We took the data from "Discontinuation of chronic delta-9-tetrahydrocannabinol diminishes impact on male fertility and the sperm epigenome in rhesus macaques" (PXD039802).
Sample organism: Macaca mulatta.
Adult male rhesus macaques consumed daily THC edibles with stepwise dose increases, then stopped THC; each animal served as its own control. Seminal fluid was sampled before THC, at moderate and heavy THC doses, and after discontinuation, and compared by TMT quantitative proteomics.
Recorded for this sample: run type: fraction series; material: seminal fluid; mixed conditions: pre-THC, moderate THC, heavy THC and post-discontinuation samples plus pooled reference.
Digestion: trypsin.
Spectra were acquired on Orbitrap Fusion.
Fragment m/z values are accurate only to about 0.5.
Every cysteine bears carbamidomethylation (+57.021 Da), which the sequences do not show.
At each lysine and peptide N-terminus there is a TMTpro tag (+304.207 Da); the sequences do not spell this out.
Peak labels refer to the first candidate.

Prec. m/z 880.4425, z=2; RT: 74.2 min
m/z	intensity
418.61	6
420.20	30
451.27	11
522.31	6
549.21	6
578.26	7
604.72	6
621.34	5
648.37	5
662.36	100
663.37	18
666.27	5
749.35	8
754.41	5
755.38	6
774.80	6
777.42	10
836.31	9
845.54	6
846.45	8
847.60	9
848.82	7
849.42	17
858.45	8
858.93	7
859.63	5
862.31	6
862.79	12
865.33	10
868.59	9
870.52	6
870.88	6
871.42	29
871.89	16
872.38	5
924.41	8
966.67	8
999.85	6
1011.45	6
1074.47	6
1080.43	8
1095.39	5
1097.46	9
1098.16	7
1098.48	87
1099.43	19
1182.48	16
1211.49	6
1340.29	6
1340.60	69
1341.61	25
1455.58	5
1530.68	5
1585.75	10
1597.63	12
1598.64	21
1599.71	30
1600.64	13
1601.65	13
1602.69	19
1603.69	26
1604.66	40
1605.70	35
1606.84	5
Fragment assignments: b1 at 420.20; y5 at 549.21; b3 at 578.26; y6 at 662.36; y6 isotope at 663.37; b5 at 749.35; y7 at 777.42; b6 at 836.31; parent-H2O^2 at 871.42; y8 at 924.41; y9 at 1011.45; b8-H2O at 1080.43; b8 at 1098.48; b8 isotope at 1099.43; y11 at 1182.48; b9 at 1211.49; y13 at 1340.60; y13 isotope at 1341.61; b13 at 1585.75
Sequence: DGTGNSFDLSSLSR (very strong)
Mods: only the fixed ones
Chemical formula: C67[13C]7H119N19[15N]2O28
Monoisotopic mass: 1758.8709 Da
Precursor mass error: -0.3 ppm
Matched intensity: 50%
Cleavages seen: 8 of 13
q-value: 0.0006
Measured neutral mass: 1758.870 Da